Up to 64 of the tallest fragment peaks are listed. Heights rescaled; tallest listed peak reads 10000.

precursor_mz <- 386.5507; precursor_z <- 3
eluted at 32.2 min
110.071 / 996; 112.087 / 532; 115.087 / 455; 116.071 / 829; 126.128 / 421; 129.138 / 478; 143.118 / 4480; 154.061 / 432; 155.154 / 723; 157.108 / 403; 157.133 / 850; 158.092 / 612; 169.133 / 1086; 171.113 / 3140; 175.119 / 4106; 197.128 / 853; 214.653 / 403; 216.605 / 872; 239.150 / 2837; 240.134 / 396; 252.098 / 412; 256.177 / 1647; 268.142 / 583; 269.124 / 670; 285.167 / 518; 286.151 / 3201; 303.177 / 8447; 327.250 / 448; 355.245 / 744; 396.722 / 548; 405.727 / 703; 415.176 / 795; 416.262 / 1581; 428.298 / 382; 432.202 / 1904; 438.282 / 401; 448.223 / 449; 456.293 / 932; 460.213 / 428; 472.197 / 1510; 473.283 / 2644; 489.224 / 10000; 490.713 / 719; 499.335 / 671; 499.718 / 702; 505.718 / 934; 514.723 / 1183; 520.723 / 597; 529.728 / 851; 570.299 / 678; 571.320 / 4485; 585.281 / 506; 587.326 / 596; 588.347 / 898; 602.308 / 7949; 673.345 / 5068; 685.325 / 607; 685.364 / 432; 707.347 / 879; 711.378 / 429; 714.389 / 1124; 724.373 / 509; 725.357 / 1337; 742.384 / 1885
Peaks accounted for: 175.12 y1 | 303.18 y2 | 416.26 y3 | 473.28 y4 | 587.33 y5 | 256.18 b2 | 355.25 b3 | 456.29 b4 | 571.32 b5 | 685.36 b6 | 742.38 b7 | 157.11 y1-H2O | 158.09 y1-NH3 | 285.17 y2-H2O | 286.15 y2-NH3 | 570.30 y5-NH3 | 685.33 y6-NH3 | 239.15 b2-NH3 | 438.28 b4-H2O | 724.37 b7-H2O | 725.36 b7-NH3 | 327.25 a3 | 428.30 a4 | 714.39 a7 | 112.09 immonium R-NH3
ID: VRVTDNGLQR
Confidence: 0.99
Could also be: none found
PTMs: none
Calculated mass: 1156.6313 Da
Share of listed intensity explained: 42%
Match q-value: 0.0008
Protein match: Hexokinase-2 (Hk2, O08528)
Taxon: Mus musculus

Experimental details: Organisms in this study: Acyrthosiphon pisum and Mus musculus. Peptides were generated by digestion with trypsin. MS/MS fragmentation: HCD.